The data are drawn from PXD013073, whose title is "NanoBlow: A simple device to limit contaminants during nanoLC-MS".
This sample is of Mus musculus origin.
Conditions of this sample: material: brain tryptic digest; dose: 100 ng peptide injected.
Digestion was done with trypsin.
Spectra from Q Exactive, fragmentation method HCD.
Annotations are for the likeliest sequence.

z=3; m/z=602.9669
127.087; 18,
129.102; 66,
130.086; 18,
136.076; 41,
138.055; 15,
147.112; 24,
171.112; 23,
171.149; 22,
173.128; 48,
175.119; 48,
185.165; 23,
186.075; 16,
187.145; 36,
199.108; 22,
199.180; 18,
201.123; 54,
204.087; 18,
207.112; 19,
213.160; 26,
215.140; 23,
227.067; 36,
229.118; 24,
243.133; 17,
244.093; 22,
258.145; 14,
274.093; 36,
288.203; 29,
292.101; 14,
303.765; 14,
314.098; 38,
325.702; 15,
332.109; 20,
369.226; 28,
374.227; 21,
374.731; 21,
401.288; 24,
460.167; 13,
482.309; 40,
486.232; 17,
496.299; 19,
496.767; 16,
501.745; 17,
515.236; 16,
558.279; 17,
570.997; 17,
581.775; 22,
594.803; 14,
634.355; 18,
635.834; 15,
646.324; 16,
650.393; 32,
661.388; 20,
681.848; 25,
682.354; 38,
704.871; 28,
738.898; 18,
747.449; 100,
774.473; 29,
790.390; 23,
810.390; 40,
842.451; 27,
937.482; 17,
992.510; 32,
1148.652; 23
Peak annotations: 747.449 y(7) | 175.119 y(1) | 482.309 y(4) | 682.354 y(12)++ isotope | 314.098 b(3)-H2O | 227.067 b(2)-H2O | 650.393 y(6) | 288.203 y(2) | 681.848 y(12)++ | 374.227 y(7)++ | 332.109 b(3) | 325.702 y(6)++
Possible peptides:
1. (+42.01)-SDSLDNEEKPPAPPLR (90%)
Modified residues: acetylation on the N-terminus; Elemental formula: C77H123N21O29; Monoisotopic mass: 1805.8796 Da; Precursor error: -0.4 ppm; Explained intensity: 27%; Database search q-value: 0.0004; Taxon: Mus musculus; Neutral mass: 1805.879 Da; Order not shown by the fragments: S1-S3, D5-K9, P11-A12